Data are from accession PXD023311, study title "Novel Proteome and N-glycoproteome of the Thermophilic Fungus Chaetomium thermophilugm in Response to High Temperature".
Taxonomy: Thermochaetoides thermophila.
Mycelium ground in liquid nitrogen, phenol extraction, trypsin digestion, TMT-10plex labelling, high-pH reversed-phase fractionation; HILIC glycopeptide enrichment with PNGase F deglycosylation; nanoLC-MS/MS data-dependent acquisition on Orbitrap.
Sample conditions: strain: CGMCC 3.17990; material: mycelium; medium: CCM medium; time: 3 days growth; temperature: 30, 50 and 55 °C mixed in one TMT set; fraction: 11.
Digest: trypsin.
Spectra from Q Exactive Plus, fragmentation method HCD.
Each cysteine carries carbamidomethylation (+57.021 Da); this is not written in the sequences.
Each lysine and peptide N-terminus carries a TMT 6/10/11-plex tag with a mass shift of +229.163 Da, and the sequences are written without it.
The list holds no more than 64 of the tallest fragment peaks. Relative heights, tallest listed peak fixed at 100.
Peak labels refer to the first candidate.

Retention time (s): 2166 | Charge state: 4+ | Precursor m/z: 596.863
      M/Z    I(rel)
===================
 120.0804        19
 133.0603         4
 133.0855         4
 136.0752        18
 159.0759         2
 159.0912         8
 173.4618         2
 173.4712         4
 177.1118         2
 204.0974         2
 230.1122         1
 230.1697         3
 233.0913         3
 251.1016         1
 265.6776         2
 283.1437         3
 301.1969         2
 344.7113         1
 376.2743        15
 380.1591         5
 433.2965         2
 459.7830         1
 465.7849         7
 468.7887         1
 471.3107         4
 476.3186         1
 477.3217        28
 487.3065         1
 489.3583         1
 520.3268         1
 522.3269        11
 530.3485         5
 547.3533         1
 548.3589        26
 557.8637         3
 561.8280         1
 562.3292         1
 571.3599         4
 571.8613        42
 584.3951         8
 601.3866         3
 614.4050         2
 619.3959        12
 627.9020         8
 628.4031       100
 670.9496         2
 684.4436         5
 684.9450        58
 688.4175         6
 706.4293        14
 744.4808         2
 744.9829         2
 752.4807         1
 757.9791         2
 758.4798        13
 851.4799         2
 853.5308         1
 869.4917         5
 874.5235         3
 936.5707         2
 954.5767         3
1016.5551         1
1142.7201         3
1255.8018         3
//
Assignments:
376.2743 y_1 +K
477.3217 y_2 +T
548.3589 y_3 +A
619.3959 y_4 +A
706.4293 y_5 +S
869.4917 y_6 +Y
1016.5551 y_7 +F
465.7849 b_4^2
522.3269 b_5^2 +L
1142.7201 b_6 +V
571.8613 b_6^2
1255.8018 b_7 +L
628.4031 b_7^2
684.9450 b_8^2 +I
758.4798 b_9^2 +F
530.3485 y_3-18
265.6776 y_3-18^2
601.3866 y_4-18
301.1969 y_4-18^2
688.4175 y_5-18
344.7113 y_5-18^2
851.4799 y_6-18
874.5235 b_11-18^2
159.0759 SA internal
230.1122 SAA internal
233.0913 YS-18 internal
251.1016 YS internal
120.0804 imm. F
136.0752 imm. Y
230.1697 tag ion
Call: KVEDLVLIFYSAATK [confident]
Modifications: only the fixed ones
Formula: C104[13C]12H189N20[15N]3O29
Intensity explained: 81%
Protein match: Uncharacterized protein (CTHT_0054310, G0SBP5)